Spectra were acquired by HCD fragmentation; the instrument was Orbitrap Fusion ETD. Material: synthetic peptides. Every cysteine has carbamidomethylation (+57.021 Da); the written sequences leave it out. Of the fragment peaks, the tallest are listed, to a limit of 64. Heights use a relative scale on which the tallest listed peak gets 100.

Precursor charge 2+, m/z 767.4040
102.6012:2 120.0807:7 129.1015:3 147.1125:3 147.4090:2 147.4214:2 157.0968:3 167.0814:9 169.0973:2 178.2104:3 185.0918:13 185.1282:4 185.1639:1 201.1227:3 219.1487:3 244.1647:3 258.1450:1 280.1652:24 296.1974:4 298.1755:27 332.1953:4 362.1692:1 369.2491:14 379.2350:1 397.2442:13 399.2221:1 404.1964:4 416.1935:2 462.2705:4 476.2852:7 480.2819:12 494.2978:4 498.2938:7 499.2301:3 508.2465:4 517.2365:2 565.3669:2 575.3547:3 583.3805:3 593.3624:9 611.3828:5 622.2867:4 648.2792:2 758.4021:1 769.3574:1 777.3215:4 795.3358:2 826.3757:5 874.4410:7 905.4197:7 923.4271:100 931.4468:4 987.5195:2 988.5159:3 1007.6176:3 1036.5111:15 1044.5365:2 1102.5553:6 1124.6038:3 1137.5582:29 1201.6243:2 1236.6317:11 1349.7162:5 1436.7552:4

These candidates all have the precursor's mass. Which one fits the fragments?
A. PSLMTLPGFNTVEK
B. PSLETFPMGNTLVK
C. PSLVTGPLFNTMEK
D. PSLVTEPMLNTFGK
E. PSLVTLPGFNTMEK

The peptide is PSLVTLPGFNTMEK (E). Count of matched b and y ions: 7 for A, 6 for B, 13 for C, 10 for D and 16 for E.

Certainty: 0.99
Marked peaks:
ion	m/z
y1	147.1125
y4	508.2465
y5	622.2867
y6	769.3574
y7	826.3757
y8	923.4271
y9	1036.5111
y10	1137.5582
y11	1236.6317
y12	1349.7162
y13	1436.7552
b2	185.0918
b3	298.1755
b4	397.2442
b5	498.2938
b6	611.3828
y1-18	129.1015
y2-18	258.1450
y8-18	905.4197
b2-18	167.0814
b3-18	280.1652
b4-18	379.2350
b5-18	480.2819
b6-18	593.3624
a2	157.0968
a4	369.2491
a6	583.3805
p-18^2	758.4021
internal SL	201.1227
internal PGFN	416.1935
internal PGFNT	517.2365
internal PGFNTM	648.2792
imm F	120.0807